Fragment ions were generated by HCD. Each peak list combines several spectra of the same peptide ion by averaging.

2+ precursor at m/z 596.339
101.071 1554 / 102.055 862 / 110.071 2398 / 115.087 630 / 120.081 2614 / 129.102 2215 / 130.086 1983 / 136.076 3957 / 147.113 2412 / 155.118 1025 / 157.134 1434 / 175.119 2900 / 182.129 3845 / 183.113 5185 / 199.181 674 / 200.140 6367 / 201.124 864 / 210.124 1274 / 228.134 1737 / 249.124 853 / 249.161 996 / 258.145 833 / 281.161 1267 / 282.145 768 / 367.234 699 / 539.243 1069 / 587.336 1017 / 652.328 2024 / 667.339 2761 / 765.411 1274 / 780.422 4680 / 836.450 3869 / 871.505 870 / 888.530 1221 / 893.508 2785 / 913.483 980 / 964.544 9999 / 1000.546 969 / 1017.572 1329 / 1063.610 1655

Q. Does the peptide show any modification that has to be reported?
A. Yes (a sodium ion in place of a proton on E11).

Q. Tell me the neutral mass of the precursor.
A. That works out to 1190.663 Da: (m/z − 1.00728) × 2.

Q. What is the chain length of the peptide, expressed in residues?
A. The peptide is 12 residues long.

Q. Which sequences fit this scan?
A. QVAILAVAGAEK with a sodium ion in place of a proton (+21.982 Da) (unlocalised)
Chance of being right: 99%

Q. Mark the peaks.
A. a1 at 101.071; y1-H2O at 129.102; y1-NH3 at 130.086; y1 at 147.113; a2 at 200.140; b2-H2O at 210.124; b2 at 228.134; b3-H2O at 281.161; b3-NH3 at 282.145; precursor-H2O^2 at 587.336; y7 at 667.339; y8 at 780.422; y9 at 893.508; y10 at 964.544; y11 at 1063.610

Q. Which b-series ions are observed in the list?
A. b2.

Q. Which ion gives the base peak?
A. The peak at m/z 964.544 comes from y10, that is, the last 10 residues (AILAVAGAEK), charge 1+.

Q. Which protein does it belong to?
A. ATP synthase subunit b (atpF, P0ABA0), residues 123 to 134.

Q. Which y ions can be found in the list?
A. y1, y7, y8, y9, y10 and y11.